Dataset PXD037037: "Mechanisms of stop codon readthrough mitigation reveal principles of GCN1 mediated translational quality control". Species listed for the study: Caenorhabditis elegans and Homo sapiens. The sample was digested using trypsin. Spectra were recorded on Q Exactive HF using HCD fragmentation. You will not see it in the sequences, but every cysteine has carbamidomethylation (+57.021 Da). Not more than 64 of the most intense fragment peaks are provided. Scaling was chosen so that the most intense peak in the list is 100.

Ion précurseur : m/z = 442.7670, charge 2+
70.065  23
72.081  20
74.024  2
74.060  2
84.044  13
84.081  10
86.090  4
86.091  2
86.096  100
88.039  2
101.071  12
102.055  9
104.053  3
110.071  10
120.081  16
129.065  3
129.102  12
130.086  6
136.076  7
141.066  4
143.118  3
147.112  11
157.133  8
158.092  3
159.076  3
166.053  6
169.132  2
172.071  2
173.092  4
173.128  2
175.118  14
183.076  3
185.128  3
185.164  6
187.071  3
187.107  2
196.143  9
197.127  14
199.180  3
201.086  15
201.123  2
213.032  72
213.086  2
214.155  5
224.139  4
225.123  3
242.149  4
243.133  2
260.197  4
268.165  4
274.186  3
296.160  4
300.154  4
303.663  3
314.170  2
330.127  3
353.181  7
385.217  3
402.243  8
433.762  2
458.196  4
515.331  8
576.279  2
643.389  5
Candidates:
- QLQIQVR	high, 98%
Matched intensity: 40%
Bonds covered: 5 of 6
From protein: Golgin subfamily B member 1 (GOLGB1, Q14789)
Organism: Homo sapiens
Residues whose order the peaks leave open: Q1-L2
Assigned peaks: 175.118 y1 +R; 274.186 y2 +V; 402.243 y3 +Q; 515.331 y4 +I; 643.389 y5 +Q; 242.149 b2 +QL; 158.092 y1-17; 385.217 y3-17; 224.139 b2-18; 225.123 b2-17; 353.181 b3-17; 101.071 a1; 214.155 a2; 433.762 prec-18(2+); 72.081 imm. V; 84.044 imm. Q-17; 86.096 imm. L/I